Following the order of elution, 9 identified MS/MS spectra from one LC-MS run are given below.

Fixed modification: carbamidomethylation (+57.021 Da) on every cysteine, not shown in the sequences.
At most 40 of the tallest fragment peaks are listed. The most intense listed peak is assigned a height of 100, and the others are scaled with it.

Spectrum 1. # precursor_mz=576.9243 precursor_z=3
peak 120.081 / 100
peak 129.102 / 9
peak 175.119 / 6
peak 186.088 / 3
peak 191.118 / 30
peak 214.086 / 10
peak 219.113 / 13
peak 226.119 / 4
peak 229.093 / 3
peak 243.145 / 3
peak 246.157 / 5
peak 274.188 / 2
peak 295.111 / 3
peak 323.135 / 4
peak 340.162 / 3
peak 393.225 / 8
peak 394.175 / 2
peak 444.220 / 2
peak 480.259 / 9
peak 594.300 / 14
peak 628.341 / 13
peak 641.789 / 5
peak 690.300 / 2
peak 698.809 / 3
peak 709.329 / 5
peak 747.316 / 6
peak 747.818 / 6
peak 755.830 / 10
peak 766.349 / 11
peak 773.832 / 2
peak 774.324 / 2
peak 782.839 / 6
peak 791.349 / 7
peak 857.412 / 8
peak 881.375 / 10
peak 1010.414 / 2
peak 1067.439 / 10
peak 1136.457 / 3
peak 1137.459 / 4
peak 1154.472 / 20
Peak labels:
* 175.119 = y1 +R
* 246.157 = y2 +A
* 393.225 = y3 +F
* 480.259 = y4 +S
* 594.300 = y5 +N
* 709.329 = y6 +D
* 766.349 = y7 +G
* 881.375 = y8 +D
* 1010.414 = y9 +E
* 1067.439 = y10 +G
* 1154.472 = y11 +S
* 641.789 = y12²⁺ +K
* 698.809 = y13²⁺ +N
* 755.830 = y14²⁺ +N
* 791.349 = y15²⁺ +A
* 219.113 = b2 +FA
* 1136.457 = y11-H2O
* 690.300 = y13-NH3²⁺
* 747.316 = y14-NH3²⁺
* 782.839 = y15-NH3²⁺
* 191.118 = a2
* 186.088 = internal AN
* 229.093 = internal NN
* 243.145 = internal NK
* 444.220 = internal NNKS
* 120.081 = immonium F
* 747.818 = y14-NH3²⁺ isotope
* 1137.459 = y11-H2O isotope
Putative peptide: FANNKSGEDGDNSFAR (high)
Calculated mass: 1727.7499 Da
Source protein: Porin OmpC (ompC, A0A6L9JEQ6)
Position in protein: 44-59

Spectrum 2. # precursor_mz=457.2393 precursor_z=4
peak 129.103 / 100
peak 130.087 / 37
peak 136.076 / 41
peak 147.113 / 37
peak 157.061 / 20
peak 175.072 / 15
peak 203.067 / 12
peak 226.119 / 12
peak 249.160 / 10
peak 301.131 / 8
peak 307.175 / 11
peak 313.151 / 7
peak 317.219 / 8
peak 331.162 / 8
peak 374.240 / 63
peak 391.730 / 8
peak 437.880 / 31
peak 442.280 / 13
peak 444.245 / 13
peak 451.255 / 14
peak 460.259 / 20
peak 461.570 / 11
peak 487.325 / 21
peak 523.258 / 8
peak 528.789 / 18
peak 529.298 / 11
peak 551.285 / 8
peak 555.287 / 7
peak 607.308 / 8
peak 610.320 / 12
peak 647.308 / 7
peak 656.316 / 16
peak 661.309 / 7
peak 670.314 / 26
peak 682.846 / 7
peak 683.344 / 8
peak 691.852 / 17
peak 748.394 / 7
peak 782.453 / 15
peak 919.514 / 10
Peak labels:
* 147.113 = y1 +K
* 317.219 = y3 +GI
* 374.240 = y4 +G
* 487.325 = y5 +I
* 782.453 = y8 +TGH
* 391.730 = y8²⁺
* 919.514 = y9 +H
* 460.259 = y9²⁺
* 307.175 = y9³⁺
* 528.789 = y10²⁺ +H
* 610.320 = y11²⁺ +Y
* 691.852 = y12²⁺ +Y
* 461.570 = y12³⁺
* 748.394 = y13²⁺ +I
* 203.067 = b2 +SD
* 331.162 = b3 +K
* 444.245 = b4 +I
* 607.308 = b5 +Y
* 670.314 = b11²⁺
* 129.103 = y1-H2O
* 130.087 = y1-NH3
* 451.255 = y9-H2O²⁺
* 682.846 = y12-H2O²⁺
* 683.344 = y12-NH3²⁺
* 313.151 = b3-H2O
* 661.309 = b11-H2O²⁺
* 175.072 = a2
* 301.131 = internal YH
* 136.076 = immonium Y
* 529.298 = y10²⁺ isotope
Putative peptide: SDKIYYHHTGHIGGIK (high)
Calculated mass: 1824.9271 Da
Source protein: Large ribosomal subunit protein uL13 (rplM, Q7N078)
Position in protein: 70-85

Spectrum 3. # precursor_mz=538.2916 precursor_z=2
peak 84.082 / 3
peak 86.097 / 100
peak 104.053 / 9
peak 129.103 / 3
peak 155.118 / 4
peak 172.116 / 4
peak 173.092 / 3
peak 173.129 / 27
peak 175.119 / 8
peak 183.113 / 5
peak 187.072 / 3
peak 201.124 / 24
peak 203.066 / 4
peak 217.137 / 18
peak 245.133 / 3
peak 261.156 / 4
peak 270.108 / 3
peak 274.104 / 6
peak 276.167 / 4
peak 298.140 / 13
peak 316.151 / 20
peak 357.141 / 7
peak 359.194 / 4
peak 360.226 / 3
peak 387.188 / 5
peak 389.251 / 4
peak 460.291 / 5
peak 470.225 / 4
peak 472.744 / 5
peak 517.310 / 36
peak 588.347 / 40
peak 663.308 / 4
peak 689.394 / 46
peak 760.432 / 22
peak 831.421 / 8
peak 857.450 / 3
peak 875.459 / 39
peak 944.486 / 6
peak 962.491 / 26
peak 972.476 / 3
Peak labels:
* 175.119 = y1 +R
* 276.167 = y2 +T
* 389.251 = y3 +L
* 460.291 = y4 +A
* 517.310 = y5 +G
* 588.347 = y6 +A
* 689.394 = y7 +T
* 760.432 = y8 +A
* 875.459 = y9 +D
* 962.491 = y10 +S
* 201.124 = b2 +LS
* 316.151 = b3 +D
* 387.188 = b4 +A
* 857.450 = y9-H2O
* 944.486 = y10-H2O
* 472.744 = y10-H2O²⁺
* 183.113 = b2-H2O
* 298.140 = b3-H2O
* 470.225 = b5-H2O
* 173.129 = a2
* 359.194 = a4
* 173.092 = internal AT
* 187.072 = internal DA
* 203.066 = internal SD
* 274.104 = internal SDA
* 86.097 = immonium L/I
Putative peptide: LSDATAGALTR (high)
Calculated mass: 1074.5669 Da
Source protein: Virulence plasmid A protein (GPY51_13260, A0A6L9JSS2)
Position in protein: 250-260

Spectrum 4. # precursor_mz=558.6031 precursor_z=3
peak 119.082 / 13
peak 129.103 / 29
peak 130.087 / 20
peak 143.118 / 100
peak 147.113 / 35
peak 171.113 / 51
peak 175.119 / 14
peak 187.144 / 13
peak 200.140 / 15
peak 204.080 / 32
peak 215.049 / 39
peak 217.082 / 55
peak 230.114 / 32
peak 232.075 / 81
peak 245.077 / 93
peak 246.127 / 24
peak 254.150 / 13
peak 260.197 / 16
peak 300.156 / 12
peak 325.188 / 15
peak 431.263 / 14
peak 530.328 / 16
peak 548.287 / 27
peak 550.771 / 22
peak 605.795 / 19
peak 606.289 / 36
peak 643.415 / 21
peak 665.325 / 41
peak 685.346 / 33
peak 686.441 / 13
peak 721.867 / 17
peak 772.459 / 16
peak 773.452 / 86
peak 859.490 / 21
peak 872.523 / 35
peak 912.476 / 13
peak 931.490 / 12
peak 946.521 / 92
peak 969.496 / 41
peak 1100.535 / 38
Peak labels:
* 147.113 = y1 +K
* 260.197 = y2 +L
* 548.287 = y4 +CQ
* 685.346 = y5 +H
* 912.476 = y7 +NI
* 969.496 = y8 +G
* 1100.535 = y9 +M
* 550.771 = y9²⁺
* 665.325 = y11²⁺ +TQ
* 721.867 = y12²⁺ +L
* 232.075 = b2 +AC
* 129.103 = y1-H2O
* 130.087 = y1-NH3
* 606.289 = y10-NH3²⁺
* 204.080 = a2
Putative peptide: ACLTQMGNIHCQLK (high)
Calculated mass: 1672.7848 Da
Source protein: Chorismate synthase (aroC, Q7N299)
Position in protein: 155-168
Likely also present: AVSSELVNVAK [z=2] - b2 171.113, y4 431.263, y5 530.328, y6 643.415, y7 772.459, y8 859.490, y9 946.521

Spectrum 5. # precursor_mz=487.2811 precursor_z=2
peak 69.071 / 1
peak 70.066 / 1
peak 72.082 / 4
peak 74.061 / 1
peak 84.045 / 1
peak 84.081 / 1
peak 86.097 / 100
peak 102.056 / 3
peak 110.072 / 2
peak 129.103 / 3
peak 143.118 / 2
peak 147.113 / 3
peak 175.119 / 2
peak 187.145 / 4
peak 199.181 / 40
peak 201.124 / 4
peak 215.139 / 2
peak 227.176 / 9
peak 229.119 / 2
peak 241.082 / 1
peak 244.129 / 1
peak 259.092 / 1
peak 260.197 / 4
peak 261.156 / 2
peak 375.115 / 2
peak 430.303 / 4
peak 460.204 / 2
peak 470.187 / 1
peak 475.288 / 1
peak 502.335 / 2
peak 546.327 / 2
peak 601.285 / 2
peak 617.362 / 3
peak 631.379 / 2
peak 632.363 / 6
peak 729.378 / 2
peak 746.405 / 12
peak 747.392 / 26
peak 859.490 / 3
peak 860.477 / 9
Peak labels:
* 147.113 = y1 +K
* 260.197 = y2 +L
* 430.303 = y4 +GL
* 632.363 = y6 +SD
* 747.392 = y7 +D
* 860.477 = y8 +L
* 227.176 = b2 +LL
* 601.285 = b6
* 129.103 = y1-H2O
* 729.378 = y7-H2O
* 199.181 = a2
* 201.124 = internal LD-CO
* 229.119 = internal LD
* 375.115 = internal DSDG
* 84.081 = immonium K-NH3
* 86.097 = immonium L/I
Putative peptide: LLDSDGLLK (high)
Calculated mass: 972.5492 Da
Source protein: Phospholipid-binding lipoprotein MlaA (mlaA, A0A6L9JR02)
Position in protein: 197-205

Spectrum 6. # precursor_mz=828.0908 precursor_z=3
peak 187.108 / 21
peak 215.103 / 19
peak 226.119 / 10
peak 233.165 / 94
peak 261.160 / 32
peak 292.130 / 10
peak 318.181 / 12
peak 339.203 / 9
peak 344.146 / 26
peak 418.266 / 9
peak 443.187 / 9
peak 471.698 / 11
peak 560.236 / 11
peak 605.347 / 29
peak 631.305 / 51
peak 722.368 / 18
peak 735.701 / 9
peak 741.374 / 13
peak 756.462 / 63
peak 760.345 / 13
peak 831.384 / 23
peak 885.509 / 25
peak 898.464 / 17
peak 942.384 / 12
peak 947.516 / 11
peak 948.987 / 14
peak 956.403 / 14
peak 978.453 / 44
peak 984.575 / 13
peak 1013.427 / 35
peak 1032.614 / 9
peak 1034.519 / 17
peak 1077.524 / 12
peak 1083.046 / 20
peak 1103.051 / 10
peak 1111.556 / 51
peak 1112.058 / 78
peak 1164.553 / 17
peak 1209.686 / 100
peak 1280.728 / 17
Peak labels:
* 418.266 = y4
* 756.462 = y7 +PLQ
* 885.509 = y8 +E
* 984.575 = y9 +V
* 1209.686 = y12 +PGA
* 605.347 = y12²⁺
* 1280.728 = y13 +A
* 898.464 = y17²⁺
* 948.987 = y18²⁺ +T
* 1034.519 = y20²⁺ +GN
* 1083.046 = y21²⁺ +P
* 722.368 = y21³⁺
* 1111.556 = y22²⁺ +G
* 741.374 = y22³⁺
* 261.160 = b2 +FL
* 318.181 = b3 +G
* 233.165 = a2
* 226.119 = internal APG
* 339.203 = internal PLQ
* 1112.058 = y22²⁺ isotope
Putative peptide: FLGPGNTFCAHAPGAVEPLQSAIK (high)
Calculated mass: 2481.2475 Da
Source protein: NADH-quinone oxidoreductase subunit F (nuoF, A0A6L9JQD7)
Position in protein: 398-421

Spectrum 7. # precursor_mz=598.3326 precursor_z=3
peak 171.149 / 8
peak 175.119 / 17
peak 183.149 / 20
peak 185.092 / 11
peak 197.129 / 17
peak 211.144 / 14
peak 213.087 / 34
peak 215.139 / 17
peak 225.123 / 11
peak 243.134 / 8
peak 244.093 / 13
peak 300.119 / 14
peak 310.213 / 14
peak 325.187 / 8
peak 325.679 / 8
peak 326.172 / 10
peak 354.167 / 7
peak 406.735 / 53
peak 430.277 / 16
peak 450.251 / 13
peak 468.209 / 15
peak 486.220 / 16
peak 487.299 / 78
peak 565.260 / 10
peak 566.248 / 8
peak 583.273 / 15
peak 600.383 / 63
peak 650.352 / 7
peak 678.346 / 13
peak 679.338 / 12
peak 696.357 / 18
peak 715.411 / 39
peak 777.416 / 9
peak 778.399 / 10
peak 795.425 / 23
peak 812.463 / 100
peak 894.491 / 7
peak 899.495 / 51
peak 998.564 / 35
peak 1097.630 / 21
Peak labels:
* 175.119 = y1 +R
* 430.277 = y4 +GVV
* 487.299 = y5 +G
* 600.383 = y6 +I
* 715.411 = y7 +D
* 812.463 = y8 +P
* 406.735 = y8²⁺
* 899.495 = y9 +S
* 450.251 = y9²⁺
* 998.564 = y10 +V
* 1097.630 = y11 +V
* 243.134 = b2 +EL
* 486.220 = b4 +EN
* 583.273 = b5 +P
* 696.357 = b6 +I
* 795.425 = b7 +V
* 894.491 = b8 +V
* 225.123 = b2-H2O
* 354.167 = b3-H2O
* 468.209 = b4-H2O
* 565.260 = b5-H2O
* 566.248 = b5-NH3
* 678.346 = b6-H2O
* 777.416 = b7-H2O
* 778.399 = b7-NH3
* 215.139 = a2
* 183.149 = internal PI-CO
* 185.092 = internal SP
* 211.144 = internal PI
* 213.087 = internal PD
* 244.093 = internal EN
* 300.119 = internal SPD
* 310.213 = internal PIV
* 325.187 = internal NPI
* 326.172 = internal PDI
* 679.338 = b6-H2O isotope
Putative peptide: ELENPIVVSPDIGGVVR (high)
Calculated mass: 1791.9731 Da
Source protein: Ribose-phosphate pyrophosphokinase (prs, Q7N590)
Position in protein: 160-176

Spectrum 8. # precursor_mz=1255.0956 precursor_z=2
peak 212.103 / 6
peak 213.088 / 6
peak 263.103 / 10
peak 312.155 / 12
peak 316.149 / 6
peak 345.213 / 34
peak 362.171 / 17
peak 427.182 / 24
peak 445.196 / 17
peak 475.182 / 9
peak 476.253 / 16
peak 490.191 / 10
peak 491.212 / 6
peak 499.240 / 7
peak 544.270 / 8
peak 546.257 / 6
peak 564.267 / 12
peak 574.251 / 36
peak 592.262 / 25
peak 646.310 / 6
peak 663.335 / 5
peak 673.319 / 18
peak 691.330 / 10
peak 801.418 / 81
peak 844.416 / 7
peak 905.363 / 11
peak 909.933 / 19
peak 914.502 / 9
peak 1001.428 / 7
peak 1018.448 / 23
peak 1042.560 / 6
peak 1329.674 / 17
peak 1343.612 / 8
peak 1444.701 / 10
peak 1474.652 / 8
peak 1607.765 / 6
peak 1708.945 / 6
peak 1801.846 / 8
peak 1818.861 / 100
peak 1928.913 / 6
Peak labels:
* 345.213 = y3 +PTK
* 476.253 = y4 +M
* 801.418 = y7 +PEV
* 914.502 = y8 +I
* 1042.560 = y9 +Q
* 1329.674 = y12 +GTE
* 1444.701 = y13 +D
* 1607.765 = y14 +Y
* 1818.861 = y16 +PN
* 909.933 = y16²⁺
* 445.196 = b4
* 592.262 = b5 +F
* 691.330 = b6 +V
* 1801.846 = y16-NH3
* 213.088 = b2-H2O
* 312.155 = b3-H2O
* 427.182 = b4-H2O
* 574.251 = b5-H2O
* 673.319 = b6-H2O
* 564.267 = a5
* 663.335 = a6
* 212.103 = internal PN
* 263.103 = internal DF
* 316.149 = internal TVD
* 362.171 = internal VDF
* 490.191 = internal PNYD
Putative peptide: ETVDFVPNYDGTEQIPEVMPTK (high)
Calculated mass: 2508.1730 Da
Source protein: DNA gyrase subunit A (gyrA, A0A6L9JT02)
Position in protein: 141-162

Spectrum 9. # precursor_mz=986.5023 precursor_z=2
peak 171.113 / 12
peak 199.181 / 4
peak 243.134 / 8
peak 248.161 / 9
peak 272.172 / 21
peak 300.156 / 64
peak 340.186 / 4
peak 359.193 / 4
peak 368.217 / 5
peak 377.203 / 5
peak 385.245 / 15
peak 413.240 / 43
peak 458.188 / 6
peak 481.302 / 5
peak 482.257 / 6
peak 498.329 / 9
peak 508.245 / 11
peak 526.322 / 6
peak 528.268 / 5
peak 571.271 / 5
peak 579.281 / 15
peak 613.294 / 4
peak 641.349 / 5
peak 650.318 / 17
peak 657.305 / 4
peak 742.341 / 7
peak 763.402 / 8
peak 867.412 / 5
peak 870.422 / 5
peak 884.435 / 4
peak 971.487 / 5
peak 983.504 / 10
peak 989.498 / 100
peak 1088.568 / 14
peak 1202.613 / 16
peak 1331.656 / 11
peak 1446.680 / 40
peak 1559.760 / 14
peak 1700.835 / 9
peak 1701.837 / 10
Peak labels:
* 248.161 = y2 +TK
* 377.203 = y3 +E
* 508.245 = y4 +M
* 579.281 = y5 +A
* 650.318 = y6 +A
* 763.402 = y7 +I
* 989.498 = y9 +PE
* 1088.568 = y10 +V
* 1202.613 = y11 +N
* 1331.656 = y12 +E
* 1446.680 = y13 +D
* 1559.760 = y14 +I
* 171.113 = b2 +LG
* 300.156 = b3 +E
* 413.240 = b4 +L
* 526.322 = b5 +I
* 641.349 = b6 +D
* 884.435 = b8 +EN
* 983.504 = b9 +V
* 359.193 = y3-H2O
* 971.487 = y9-H2O
* 867.412 = b8-NH3
* 385.245 = a4
* 498.329 = a5
* 243.134 = internal EL
* 340.186 = internal PEI
* 458.188 = internal DENV
* 482.257 = internal PEIAA
* 613.294 = internal PEIAAM
Putative peptide: LGELIDENVPEIAAMETK (high)
Calculated mass: 1970.9871 Da
Source protein: 5-carboxymethyl-2-hydroxymuconate semialdehyde dehydrogenase (hpaE, A0A6L9JJ76)
Position in protein: 70-87

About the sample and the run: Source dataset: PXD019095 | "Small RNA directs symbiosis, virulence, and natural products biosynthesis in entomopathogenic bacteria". The specimen is from Photorhabdus laumondii. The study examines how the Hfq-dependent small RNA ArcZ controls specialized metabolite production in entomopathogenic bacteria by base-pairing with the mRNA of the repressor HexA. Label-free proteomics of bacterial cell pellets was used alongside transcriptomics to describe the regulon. The digesting enzyme was trypsin. Mass spectrometer: Q Exactive.